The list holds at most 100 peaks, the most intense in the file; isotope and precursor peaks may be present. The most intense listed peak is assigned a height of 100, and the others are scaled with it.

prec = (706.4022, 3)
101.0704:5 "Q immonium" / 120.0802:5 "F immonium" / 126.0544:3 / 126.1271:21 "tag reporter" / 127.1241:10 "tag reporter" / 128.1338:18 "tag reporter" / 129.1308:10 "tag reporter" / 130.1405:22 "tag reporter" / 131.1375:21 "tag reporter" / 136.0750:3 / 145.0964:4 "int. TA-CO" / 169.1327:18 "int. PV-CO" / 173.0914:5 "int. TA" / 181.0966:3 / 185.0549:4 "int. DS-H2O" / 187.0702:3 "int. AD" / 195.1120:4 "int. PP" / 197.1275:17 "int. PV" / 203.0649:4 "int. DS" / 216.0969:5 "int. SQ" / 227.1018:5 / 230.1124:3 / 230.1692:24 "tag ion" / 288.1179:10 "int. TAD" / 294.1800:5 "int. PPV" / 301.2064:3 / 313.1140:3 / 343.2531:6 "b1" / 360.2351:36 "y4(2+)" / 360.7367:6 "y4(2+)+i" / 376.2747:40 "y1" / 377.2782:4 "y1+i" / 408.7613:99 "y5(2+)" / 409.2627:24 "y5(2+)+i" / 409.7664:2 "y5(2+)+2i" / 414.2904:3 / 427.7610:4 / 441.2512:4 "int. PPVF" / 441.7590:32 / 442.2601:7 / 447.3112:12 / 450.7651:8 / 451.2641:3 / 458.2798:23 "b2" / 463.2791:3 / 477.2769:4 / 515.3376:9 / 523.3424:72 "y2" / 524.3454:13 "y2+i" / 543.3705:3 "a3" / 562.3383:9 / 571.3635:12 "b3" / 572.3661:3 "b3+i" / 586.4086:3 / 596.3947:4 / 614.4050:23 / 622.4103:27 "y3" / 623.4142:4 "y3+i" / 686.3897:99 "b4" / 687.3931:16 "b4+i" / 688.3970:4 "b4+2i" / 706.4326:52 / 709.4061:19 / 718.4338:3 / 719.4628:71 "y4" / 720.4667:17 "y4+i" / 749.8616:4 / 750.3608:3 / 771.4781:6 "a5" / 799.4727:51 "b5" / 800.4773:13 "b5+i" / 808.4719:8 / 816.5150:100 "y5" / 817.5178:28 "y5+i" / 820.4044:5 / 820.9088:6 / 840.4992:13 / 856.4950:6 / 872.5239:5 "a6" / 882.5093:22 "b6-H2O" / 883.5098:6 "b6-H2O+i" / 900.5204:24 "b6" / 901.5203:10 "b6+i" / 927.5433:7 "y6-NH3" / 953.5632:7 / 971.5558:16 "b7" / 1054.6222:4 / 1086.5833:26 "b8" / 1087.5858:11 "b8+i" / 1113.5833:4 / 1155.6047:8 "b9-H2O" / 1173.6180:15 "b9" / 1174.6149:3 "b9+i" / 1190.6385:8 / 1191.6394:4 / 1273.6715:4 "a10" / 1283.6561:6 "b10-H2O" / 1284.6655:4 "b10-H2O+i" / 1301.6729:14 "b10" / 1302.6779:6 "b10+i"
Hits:
1) (tmt)-LDLDLTADSQPPVFK(tmt)	near certain, 99%
Modified residues: a TMT 6/10/11-plex tag on the N-terminus and a TMT 6/10/11-plex tag on K15
Precursor error: +1.2 ppm
Share of listed intensity explained: 80%
Protein: Tripartite motif containing 28 (TRIM28, A0ABI8AP92)
Measured neutral mass: 2116.185 Da
Residues whose order the peaks leave open: none
Probably co-isolated: (tmt)-ALTVPELTQQVFDAK(tmt), charge 3, m/z 706.75; its peaks: b2 414.29, y2 447.31, b3 515.34, y3 562.34, b4 614.41, y4 709.41, y5 808.47, b6 840.50

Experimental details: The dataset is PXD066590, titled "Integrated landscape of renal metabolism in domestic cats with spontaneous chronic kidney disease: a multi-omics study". The sample was taken from Felis catus. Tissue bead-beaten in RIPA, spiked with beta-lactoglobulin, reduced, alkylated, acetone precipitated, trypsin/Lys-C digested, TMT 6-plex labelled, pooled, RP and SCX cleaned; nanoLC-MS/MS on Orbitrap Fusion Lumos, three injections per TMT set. Experimental condition: material: kidney cortex. Proteins were cut into peptides with trypsin. Instrument for these spectra: Orbitrap Fusion Lumos.